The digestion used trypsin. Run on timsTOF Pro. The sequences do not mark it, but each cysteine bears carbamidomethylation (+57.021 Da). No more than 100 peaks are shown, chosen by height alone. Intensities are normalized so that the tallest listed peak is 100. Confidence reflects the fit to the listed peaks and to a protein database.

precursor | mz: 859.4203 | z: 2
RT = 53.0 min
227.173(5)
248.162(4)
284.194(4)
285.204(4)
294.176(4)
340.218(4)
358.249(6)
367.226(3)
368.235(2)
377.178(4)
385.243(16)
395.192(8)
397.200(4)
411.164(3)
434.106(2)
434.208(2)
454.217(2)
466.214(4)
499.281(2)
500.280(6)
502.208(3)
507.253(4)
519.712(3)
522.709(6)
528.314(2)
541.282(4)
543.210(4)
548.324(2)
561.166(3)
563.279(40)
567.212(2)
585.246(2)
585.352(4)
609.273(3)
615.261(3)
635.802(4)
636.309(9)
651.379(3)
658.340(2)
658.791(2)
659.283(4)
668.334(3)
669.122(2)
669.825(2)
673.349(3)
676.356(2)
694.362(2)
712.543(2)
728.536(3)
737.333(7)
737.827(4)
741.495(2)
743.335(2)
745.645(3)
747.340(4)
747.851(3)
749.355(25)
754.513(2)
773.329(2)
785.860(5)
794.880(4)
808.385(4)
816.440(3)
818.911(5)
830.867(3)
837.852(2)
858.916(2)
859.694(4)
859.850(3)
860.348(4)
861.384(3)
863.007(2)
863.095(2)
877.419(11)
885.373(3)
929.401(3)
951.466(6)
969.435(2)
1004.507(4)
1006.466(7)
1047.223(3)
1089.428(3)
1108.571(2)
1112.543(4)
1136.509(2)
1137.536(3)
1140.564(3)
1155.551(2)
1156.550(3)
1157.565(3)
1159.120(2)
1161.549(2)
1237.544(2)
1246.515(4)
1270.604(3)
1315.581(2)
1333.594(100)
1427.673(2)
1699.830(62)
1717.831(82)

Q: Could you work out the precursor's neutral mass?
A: M = (m/z − 1.00728) × 2 = 1716.826 Da.

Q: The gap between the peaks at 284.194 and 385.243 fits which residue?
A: The peaks are 101.049 apart, matching threonine (T) with residue mass 101.048.

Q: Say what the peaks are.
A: b(2) = 227.173 | y(2) = 248.162 | b(3) = 284.194 | b(4)-H2O = 367.226 | y(3)-H2O = 377.178 | b(4) = 385.243 | y(3) = 395.192 | y(5)-CH4SO = 499.281 | internal WPAM[Oxidation] = 502.208 | y(5) = 563.279 | internal PTEEQ = 585.246 | y(11)-NH3²⁺ = 658.791 | b(7)-H2O = 694.362 | y(13)-H2O²⁺ = 737.333 | y(6) = 749.355 | y(7) = 877.419 | b(9)-H2O = 951.466 | y(8) = 1006.466 | b(10)-H2O = 1137.536 | b(10) = 1155.551 | b(10)+i = 1156.550 | y(11)-H2O = 1315.581 | y(11) = 1333.594 | y(13)-CH4SO = 1427.673 | parent = 1717.831

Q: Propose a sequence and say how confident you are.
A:
  LLGTPTEEQWPAM[Oxidation]TK (99%)

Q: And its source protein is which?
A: Cyclin-dependent kinase 5 (CDK5, Q02399), residues 218 to 232.